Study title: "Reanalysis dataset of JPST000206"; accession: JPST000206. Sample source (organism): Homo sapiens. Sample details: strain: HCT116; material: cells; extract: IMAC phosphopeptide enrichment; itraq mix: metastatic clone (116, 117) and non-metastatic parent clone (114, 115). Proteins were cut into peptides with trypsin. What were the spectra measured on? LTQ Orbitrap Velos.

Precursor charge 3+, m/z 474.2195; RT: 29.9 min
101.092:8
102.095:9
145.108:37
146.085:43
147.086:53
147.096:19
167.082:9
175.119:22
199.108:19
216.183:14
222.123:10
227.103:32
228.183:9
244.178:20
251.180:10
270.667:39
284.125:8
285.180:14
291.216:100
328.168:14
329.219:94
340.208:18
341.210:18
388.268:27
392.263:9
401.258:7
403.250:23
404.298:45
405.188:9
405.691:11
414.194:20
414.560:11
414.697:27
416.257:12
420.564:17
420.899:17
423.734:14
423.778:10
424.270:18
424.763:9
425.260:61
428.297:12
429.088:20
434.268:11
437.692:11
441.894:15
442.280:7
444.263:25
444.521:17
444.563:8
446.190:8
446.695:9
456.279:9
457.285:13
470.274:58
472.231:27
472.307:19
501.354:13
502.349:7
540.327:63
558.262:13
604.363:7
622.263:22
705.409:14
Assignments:
145.108 whole tag
251.180 y3++
291.216 y1+
404.298 y2+
501.354 y3+
558.262 b4-CH4SO+
622.263 b4+
Matches:
1. [+144.1021]-QSM[+15.9949]DMS[+79.9663]PIK[+144.1021], probability 90%
Chemical formula: C50[13C]6H98N13[15N]2O21PS2; Monoisotopic mass: 1419.6383 Da; Precursor mass error: -1.1 ppm; Explained intensity: 17%; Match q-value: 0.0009; Source protein: ATP-dependent RNA helicase DHX8 (DHX8, Q14562); Location: 455-463; Protein's organism: Homo sapiens